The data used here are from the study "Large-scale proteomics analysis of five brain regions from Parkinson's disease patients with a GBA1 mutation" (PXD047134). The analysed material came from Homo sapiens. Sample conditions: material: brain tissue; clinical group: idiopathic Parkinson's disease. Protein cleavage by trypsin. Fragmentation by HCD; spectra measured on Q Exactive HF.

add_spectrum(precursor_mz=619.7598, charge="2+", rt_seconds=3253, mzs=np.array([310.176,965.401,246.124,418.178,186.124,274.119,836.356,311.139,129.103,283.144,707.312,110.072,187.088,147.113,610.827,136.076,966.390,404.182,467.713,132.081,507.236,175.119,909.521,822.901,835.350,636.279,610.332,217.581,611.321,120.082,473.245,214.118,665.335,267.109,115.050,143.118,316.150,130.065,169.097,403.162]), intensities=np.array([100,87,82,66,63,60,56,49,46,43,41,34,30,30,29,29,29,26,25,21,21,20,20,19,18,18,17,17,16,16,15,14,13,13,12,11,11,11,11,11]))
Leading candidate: SWEEAETQCR (0.99)
Mods: none | Chemical formula: C50H75N15O20S | Calculated mass: 1237.5034 Da | Precursor error: +1.4 ppm | Matched intensity: 32% | Species: Homo sapiens
Labelled peaks: y1 (175.119); y4 (507.236); y5 (636.279); y6 (707.312); y7 (836.356); y8 (965.401); b2 (274.119); b3 (403.162); a2 (246.124)